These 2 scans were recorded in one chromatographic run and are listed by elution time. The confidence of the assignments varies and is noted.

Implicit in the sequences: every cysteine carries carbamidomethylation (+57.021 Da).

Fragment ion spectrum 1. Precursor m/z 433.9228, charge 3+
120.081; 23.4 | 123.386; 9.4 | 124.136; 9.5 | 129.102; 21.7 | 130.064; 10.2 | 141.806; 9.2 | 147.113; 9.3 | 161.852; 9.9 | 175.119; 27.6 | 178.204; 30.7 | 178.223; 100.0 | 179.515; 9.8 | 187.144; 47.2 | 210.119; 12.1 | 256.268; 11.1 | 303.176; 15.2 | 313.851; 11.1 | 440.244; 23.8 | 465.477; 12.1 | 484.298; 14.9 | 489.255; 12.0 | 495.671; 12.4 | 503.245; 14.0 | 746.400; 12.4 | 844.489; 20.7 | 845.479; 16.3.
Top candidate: no confident match

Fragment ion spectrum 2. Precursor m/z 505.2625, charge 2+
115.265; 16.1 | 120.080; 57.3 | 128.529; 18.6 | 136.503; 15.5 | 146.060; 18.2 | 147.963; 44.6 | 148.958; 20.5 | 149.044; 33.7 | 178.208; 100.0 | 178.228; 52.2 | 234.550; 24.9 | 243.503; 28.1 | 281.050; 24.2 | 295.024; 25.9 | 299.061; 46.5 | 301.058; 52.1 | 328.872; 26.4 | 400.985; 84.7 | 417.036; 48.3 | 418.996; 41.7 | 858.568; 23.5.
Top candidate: unknown

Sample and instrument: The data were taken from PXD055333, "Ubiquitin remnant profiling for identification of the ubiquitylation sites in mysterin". Derived from Homo sapiens. Experimental condition: strain: HEK293T; material: cells; extract: K-ε-GG ubiquitin remnant peptide enrichment. The digest was prepared with trypsin. The fragmentation method was HCD, and the measurements were made on Orbitrap Fusion Lumos.